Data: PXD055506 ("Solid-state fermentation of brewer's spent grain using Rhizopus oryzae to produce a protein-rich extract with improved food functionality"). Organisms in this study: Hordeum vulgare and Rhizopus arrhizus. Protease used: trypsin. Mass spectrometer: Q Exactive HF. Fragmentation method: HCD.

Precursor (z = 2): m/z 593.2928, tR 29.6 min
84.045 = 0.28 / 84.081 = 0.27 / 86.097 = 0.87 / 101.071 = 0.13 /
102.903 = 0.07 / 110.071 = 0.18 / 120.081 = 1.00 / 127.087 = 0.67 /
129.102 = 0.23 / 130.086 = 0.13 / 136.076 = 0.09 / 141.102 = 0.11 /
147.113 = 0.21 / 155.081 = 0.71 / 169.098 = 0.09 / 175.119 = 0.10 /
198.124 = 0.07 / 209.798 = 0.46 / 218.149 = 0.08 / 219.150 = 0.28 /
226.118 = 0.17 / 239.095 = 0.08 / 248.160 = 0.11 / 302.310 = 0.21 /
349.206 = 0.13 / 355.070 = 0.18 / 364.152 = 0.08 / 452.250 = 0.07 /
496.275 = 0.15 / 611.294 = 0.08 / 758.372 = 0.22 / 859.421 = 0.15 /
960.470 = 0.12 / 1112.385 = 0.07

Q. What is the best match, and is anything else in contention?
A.
1) GPATTFDFTTK [0.99]

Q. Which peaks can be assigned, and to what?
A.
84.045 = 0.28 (?) / 84.081 = 0.27 (imm. K-NH3) / 86.097 = 0.87 (?) / 101.071 = 0.13 (?) /
102.903 = 0.07 (?) / 110.071 = 0.18 (?) / 120.081 = 1.00 (imm. F) / 127.087 = 0.67 (a_2) /
129.102 = 0.23 (y_1-H2O) / 130.086 = 0.13 (y_1-NH3) / 136.076 = 0.09 (?) / 141.102 = 0.11 (internal PA-CO) /
147.113 = 0.21 (y_1) / 155.081 = 0.71 (b_2) / 169.098 = 0.09 (internal PA) / 175.119 = 0.10 (?) /
198.124 = 0.07 (a_3) / 209.798 = 0.46 (?) / 218.149 = 0.08 (?) / 219.150 = 0.28 (?) /
226.118 = 0.17 (b_3) / 239.095 = 0.08 (?) / 248.160 = 0.11 (y_2) / 302.310 = 0.21 (?) /
349.206 = 0.13 (y_3) / 355.070 = 0.18 (?) / 364.152 = 0.08 (internal TFD) / 452.250 = 0.07 (?) /
496.275 = 0.15 (y_4) / 611.294 = 0.08 (?) / 758.372 = 0.22 (y_6) / 859.421 = 0.15 (y_7) /
960.470 = 0.12 (y_8) / 1112.385 = 0.07 (?)

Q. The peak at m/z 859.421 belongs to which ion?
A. m/z 859.421 is assigned as y_7, that is, the last 7 residues (TFDFTTK), charge 1+.

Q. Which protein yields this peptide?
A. Alpha-amylase type B isozyme (AMY1.6, P04750, Hordeum vulgare), residues 265 to 275; the same sequence is also encoded elsewhere (other genes: 5).